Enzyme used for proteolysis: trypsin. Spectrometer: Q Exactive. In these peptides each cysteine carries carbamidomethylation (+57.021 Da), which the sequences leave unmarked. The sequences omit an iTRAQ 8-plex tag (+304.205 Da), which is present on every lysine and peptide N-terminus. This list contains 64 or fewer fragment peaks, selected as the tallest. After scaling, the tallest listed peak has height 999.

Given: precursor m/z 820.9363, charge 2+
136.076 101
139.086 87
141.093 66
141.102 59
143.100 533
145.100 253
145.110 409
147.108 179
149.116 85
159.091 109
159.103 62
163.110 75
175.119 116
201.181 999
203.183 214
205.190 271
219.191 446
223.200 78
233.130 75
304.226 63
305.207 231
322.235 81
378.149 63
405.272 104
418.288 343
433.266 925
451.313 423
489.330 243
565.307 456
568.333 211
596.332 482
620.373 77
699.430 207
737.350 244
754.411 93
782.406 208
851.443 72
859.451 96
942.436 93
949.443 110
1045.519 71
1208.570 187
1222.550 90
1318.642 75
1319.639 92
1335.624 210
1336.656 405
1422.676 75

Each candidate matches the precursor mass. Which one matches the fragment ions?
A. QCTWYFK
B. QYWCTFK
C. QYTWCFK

B fits best.

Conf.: strong, 95%
Explained peaks:
ion	m/z
imm Y	136.076
imm W	159.091
cleaved tag	305.207
a1	405.272
b1	433.266
y1	451.313
a2	568.333
b2	596.332
y3	699.430
a3	754.411
b3	782.406
y4	859.451
b4	942.436
y5	1045.519